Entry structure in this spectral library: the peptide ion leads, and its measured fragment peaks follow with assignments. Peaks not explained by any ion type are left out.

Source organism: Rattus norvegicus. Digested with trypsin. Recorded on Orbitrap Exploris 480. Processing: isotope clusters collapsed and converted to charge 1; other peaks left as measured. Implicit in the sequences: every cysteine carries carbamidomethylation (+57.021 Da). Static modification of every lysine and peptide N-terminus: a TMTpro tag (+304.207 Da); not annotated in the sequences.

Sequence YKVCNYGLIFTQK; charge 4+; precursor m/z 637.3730
120.081(39.6) [immonium F]
136.075(8.5) [immonium Y]
305.214(18.1) [tag ion]
451.320(46.8) [y1+]
500.328(10.8) [b3++]
579.377(15.0) [y2+]
680.426(15.8) [y3+]
718.896(10.5) [b6++]
827.490(8.5) [y4+]
860.486(5.2) [b9++]
1493.804(100.0) [b7+]
1606.888(37.1) [b8+]
How sure: very strong, 99%

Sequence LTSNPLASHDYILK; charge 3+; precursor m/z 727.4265
110.071(59.7) [immonium H]
225.098(10.0) [int(SH)]
253.092(16.6) [int(HD)]
305.214(26.3) [tag ion]
418.297(22.9) [b1+]
451.319(74.9) [y1+]
519.343(6.3) [b2+]
564.402(47.8) [y2+]
606.374(6.8) [b3+]
677.486(40.2) [y3+]
720.419(100.0) [b4+]
840.549(6.9) [y4+]
930.552(11.6) [b6+]
955.575(10.1) [y5+]
956.575(10.5) [y5+ isotope]
1001.593(22.3) [b7+]
1340.708(64.7) [b10+]
How sure: very strong, 99%

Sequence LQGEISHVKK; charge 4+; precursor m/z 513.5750
110.071(23.6) [immonium H]
305.214(44.1) [tag ion]
390.303(15.5) [a1+]
418.298(72.3) [b1+]
451.319(27.7) [y1+]
546.356(27.8) [b2+]
603.377(23.8) [b3+]
603.896(34.8) [y5++]
704.428(11.5) [a4+]
732.419(100.0) [b4+]
883.620(38.5) [y2+]
982.687(21.0) [y3+]
How sure: very strong, 99%

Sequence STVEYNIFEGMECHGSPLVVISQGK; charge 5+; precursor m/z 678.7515
110.071(2.5) [immonium H]
120.080(15.1) [immonium F]
136.075(73.4) [immonium Y]
201.123(5.9) [int(TV)]
216.097(10.8) [int(SQ)]
277.118(2.4) [int(FE)]
278.113(13.5) [int(YN)]
305.213(5.6) [tag ion]
318.704(6.3) [y3++]
353.706(6.3) [y4-NH3++]
389.145(4.9) [int(EYN-H2O)]
392.245(4.4) [b1+]
407.155(2.7) [int(EYN)]
451.318(18.1) [y1+]
493.293(19.5) [b2+]
508.340(100.0) [y2+]
592.361(35.0) [b3+]
619.374(11.3) [y3-NH3+]
636.398(18.3) [y3+]
693.410(3.8) [a4+]
706.403(6.7) [y4-NH3+]
721.403(97.0) [b4+]
723.430(47.4) [y4+]
836.509(6.6) [y5+]
884.465(18.3) [b5+]
998.508(34.2) [b6+]
1111.589(11.0) [b7+]
2128.935(12.9) [b16-NH3+]
2145.945(23.3) [b16+]
2356.083(26.2) [b18+]
How sure: very strong, 99%